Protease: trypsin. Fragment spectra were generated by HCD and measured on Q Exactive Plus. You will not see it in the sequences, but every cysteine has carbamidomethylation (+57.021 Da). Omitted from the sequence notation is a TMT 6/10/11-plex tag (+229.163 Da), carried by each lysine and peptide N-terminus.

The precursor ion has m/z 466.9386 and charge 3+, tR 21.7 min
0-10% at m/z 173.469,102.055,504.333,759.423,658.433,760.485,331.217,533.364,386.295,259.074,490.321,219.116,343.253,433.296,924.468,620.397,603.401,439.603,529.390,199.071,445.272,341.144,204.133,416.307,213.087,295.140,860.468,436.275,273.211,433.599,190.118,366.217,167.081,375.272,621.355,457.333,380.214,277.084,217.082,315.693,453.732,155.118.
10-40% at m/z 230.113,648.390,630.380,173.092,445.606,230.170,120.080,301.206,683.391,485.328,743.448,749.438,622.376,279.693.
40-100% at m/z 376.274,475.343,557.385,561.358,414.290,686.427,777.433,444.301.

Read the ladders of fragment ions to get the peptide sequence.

Since the precursor at m/z 466.9386 has charge 3+, its neutral mass is 1397.794 Da.

y ladder as read from the C-terminus, with water plus a proton (19.018) as the base:
y1 376.274: +357.256 = K(+229.16)
y2 475.343: +99.069 = V
y3 622.376: +147.033 = M(+15.99)
Final y -> MH+: 776.43 = an unread stretch

Reading from the N-terminal end, the b series starts at a proton (1.007):
b1 301.206: +300.199 = A with the terminal +229.16
b2 414.290: +113.084 = L/I
b3 561.358: +147.068 = F
b4 648.390: +87.032 = S
b5 777.433: +129.043 = E
b6 924.468: +147.035 = M(+15.99)
Final b -> MH+ less water: 456.32 = a mass that would fit K(+229.16) + V

Peptide matched to the spectrum: AIFSEM(ox)VK, computed mass 1397.799 Da. The masses do not tell L from I, so that choice is not read from the ladders.

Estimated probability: 0.99
Matched peaks: y1 at 376.27, y2 at 475.34, b3 at 561.36, b2 at 414.29, b5 at 777.43, b4 at 648.39, b4-18 at 630.38, prec-64^3+ at 445.61, cleaved tag at 230.17, immonium F at 120.08, b1 at 301.21, a5 at 749.44, y3 at 622.38, immonium E at 102.06, b5-18 at 759.42, a3 at 533.36, a2 at 386.30, internal EM(ox)-18 at 259.07, b6 at 924.47, a4 at 620.40, internal SE-18 at 199.07, b6-64 at 860.47, a1 at 273.21, y2-18 at 457.33, internal EM(ox) at 277.08, internal SE at 217.08